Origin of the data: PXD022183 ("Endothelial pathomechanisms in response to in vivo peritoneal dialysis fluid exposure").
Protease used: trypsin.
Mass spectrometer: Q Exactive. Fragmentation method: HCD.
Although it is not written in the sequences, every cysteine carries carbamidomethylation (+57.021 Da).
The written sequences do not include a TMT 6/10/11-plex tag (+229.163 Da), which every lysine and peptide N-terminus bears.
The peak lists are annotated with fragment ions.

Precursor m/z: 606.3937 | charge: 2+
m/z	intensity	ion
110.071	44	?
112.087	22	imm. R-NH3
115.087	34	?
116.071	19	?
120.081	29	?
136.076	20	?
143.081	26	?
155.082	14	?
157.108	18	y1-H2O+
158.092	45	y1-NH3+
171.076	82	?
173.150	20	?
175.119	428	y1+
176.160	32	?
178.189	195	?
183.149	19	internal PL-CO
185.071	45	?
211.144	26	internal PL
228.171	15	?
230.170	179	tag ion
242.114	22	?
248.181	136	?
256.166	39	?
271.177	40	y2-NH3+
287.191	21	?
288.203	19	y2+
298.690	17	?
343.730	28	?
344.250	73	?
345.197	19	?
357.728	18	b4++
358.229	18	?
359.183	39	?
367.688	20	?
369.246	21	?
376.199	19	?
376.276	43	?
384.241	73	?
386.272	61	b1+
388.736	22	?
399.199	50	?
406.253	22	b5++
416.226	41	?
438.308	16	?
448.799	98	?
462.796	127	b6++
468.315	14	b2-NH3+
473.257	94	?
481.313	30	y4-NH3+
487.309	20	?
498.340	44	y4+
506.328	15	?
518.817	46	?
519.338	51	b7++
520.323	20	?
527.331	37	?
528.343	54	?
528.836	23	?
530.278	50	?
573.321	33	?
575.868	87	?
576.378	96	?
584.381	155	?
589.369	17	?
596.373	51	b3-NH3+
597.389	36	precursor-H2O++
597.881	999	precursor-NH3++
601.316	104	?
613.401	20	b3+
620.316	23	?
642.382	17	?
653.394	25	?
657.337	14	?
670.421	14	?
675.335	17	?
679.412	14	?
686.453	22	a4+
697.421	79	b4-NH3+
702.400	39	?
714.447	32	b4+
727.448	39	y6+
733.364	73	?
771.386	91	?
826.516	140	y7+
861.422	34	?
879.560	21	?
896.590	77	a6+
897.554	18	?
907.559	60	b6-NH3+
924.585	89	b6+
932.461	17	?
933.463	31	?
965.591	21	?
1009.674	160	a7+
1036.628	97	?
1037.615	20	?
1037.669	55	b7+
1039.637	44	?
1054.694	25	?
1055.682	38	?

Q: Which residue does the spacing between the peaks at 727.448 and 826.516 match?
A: The peaks are 99.068 apart, matching valine (V) with residue mass 99.068.

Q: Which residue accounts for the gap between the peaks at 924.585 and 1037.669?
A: The gap equals 113.084 and corresponds to leucine or isoleucine (L/I), which has a residue mass of 113.084.

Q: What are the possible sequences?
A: RVQTPLLR
P(correct): 0.99